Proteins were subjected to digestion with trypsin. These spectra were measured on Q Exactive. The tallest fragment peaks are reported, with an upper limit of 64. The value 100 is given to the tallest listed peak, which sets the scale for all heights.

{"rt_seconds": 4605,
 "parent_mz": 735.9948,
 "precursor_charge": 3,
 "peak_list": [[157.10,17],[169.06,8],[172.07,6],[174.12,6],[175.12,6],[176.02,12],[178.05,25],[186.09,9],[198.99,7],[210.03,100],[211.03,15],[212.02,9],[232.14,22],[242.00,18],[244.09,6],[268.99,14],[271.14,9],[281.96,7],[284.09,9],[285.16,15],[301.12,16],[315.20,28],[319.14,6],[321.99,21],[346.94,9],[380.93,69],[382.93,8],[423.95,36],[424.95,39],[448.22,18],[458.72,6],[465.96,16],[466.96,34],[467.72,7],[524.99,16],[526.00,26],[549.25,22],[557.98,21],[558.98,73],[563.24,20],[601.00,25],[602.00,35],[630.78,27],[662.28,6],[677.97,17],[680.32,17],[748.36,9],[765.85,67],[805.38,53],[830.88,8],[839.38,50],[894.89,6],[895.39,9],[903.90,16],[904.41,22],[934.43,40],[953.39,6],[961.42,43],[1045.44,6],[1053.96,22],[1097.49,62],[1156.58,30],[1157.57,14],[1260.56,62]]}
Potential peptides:
1. VGQDEFGNVYYEGGKDSEGR, probability 0.99
Mods: none; Precursor mass error: +0.7 ppm; Share of listed intensity explained: 48%; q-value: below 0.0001; Neutral mass: 2204.963 Da
Annotated peaks: 765.85 (y14++), 1097.49 (y10), 1260.56 (y11), 805.38 (y8), 839.38 (y15++), 961.42 (y17++), 934.43 (y9), 630.78 (y11++), 1053.96 (y19++), 904.41 (y16++ M+1), 232.14 (y2), 549.25 (y10++), 563.24 (y5), 448.22 (y4), 680.32 (y12++), 157.10 (b2), 301.12 (int GQD), 903.90 (y16++), 285.16 (b3), 186.09 (int GQ), 748.36 (y7), 271.14 (int GNV), 895.39 (y16-NH3++), 467.72 (y9++), 172.07 (int GN), 244.09 (int QD), 1045.44 (y19-NH3++), 894.89 (y16-H2O++), 319.14 (int FGN), 458.72 (y9-H2O++), 175.12 (y1)